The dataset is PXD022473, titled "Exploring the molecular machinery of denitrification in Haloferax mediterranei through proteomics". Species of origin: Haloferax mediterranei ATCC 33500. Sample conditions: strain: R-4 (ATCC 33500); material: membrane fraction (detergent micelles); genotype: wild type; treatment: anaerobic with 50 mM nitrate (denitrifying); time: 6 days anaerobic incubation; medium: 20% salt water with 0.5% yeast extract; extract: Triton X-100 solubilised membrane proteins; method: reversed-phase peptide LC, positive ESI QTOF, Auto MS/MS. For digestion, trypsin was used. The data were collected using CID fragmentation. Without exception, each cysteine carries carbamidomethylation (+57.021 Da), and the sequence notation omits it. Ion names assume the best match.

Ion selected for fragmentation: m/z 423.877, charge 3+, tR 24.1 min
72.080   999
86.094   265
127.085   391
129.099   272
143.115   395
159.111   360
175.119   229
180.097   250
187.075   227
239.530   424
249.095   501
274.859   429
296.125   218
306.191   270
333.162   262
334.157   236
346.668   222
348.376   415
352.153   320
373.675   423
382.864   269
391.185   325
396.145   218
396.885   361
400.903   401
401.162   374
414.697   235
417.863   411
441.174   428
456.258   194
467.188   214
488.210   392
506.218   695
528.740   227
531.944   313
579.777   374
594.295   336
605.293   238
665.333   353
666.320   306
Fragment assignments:
- y1, 175.12
- y4, 506.22
- y5, 605.29
- b3, 396.15
- b5, 594.30
- b6, 665.33
- b6(2+), 333.16
- y4-18, 488.21
- b2-18, 249.10
- precursor-18(3+), 417.86
- imm. V, 72.08
Peptide matches: {"EHEVVAVDTDR": "99%"}
Elemental formula: C52H84N16O21
Monoisotopic mass: 1268.5997 Da
Backbone bonds with an ion: 5 of 10
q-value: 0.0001
Source protein: NADH oxidase (noxA1, I3RAZ3)
Organism: Haloferax mediterranei
Residues whose order the peaks leave open: E1-E3, D8-D10